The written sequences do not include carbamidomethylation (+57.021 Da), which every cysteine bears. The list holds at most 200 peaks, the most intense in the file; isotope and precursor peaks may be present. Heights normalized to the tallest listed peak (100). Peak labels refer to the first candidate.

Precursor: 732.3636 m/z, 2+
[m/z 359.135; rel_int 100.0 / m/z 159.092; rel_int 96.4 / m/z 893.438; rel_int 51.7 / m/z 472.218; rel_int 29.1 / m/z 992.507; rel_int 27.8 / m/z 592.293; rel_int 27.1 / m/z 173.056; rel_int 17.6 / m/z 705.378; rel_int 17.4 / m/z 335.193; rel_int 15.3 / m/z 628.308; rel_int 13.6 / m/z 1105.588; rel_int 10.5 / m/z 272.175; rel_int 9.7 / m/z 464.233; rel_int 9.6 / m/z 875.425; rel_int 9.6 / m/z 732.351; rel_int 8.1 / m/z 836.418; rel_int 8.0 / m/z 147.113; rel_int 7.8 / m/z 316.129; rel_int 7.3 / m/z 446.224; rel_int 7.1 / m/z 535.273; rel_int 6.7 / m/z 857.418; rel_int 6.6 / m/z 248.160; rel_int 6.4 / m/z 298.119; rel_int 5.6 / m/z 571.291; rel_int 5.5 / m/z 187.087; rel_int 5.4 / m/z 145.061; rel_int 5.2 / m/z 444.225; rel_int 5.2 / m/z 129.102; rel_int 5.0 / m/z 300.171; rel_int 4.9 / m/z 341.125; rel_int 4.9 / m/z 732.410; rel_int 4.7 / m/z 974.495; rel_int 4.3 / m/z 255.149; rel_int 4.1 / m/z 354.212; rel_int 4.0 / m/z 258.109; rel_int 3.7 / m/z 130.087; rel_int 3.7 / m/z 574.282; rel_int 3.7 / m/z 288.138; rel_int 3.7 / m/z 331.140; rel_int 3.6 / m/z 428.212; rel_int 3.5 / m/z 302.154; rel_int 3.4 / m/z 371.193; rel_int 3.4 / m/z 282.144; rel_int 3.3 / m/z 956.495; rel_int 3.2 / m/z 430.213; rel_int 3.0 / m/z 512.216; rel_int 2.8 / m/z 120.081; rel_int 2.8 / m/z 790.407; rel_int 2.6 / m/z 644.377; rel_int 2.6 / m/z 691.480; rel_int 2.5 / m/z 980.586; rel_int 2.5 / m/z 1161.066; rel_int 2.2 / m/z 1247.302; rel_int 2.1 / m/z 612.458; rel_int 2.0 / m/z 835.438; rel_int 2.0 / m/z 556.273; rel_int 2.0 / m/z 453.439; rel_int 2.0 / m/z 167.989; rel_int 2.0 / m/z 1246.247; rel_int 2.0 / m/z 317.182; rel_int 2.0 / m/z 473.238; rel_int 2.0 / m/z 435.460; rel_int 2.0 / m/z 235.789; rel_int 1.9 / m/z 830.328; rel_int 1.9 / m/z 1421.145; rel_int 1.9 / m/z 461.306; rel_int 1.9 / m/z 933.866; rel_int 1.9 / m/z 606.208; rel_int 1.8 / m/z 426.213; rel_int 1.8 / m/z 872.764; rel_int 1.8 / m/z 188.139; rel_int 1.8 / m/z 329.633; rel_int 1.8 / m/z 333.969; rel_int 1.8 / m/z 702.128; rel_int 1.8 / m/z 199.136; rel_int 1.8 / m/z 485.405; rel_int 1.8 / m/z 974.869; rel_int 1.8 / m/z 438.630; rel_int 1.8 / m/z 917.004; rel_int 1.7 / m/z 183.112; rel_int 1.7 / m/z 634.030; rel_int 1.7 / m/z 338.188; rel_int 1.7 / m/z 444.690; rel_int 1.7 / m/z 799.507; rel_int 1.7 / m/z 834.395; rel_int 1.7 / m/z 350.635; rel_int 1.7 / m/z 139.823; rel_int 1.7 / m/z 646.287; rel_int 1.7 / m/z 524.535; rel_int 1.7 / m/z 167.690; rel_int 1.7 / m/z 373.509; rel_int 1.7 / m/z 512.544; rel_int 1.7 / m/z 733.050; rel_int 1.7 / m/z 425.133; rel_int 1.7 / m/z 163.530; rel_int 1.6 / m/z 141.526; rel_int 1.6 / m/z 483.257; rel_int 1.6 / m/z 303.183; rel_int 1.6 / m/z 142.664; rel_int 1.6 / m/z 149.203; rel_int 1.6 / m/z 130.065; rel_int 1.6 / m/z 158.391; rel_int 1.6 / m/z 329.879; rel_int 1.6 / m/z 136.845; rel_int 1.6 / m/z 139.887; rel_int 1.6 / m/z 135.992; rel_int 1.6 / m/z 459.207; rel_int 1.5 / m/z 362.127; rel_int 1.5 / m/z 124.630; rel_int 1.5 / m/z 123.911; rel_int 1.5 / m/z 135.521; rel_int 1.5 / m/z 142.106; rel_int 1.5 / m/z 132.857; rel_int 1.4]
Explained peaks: 147.113 [y1], 248.160 [y2], 335.193 [y3], 464.233 [y4], 535.273 [y5], 592.293 [y6], 705.378 [y7], 836.418 [y8], 893.438 [y9], 992.507 [y10], 1105.588 [y11], 173.056 [b1], 359.135 [b2], 472.218 [b3], 571.291 [b4], 628.308 [b5], 129.102 [y1-18], 130.087 [y1-17], 317.182 [y3-18], 446.224 [y4-18], 574.282 [y6-18], 288.138 [y6-17^2], 875.425 [y9-18], 974.495 [y10-18], 341.125 [b2-18], 145.061 [a1], 331.140 [a2], 444.225 [a3], 258.109 [internal GAE], 272.175 [internal WL-28], 300.171 [internal WL], 302.154 [internal GML], 371.193 [internal LGAE], 159.092 [imm(W)]
Suggested sequence: [+43.0058]-EWLVGMLGAESTK (prob. 99%)
Calculated monoisotopic mass: 1462.7126 Da | Mass error: +0.0 ppm | Protein match: DNA topoisomerase 2-beta (TOP2B, Q02880) | Residues: 1056-1068 | Organism: Homo sapiens | Measured neutral mass: 1462.713 Da | Order not shown by the fragments: none

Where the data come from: The material is from Homo sapiens. The digest was prepared with trypsin. Dissociation method: HCD.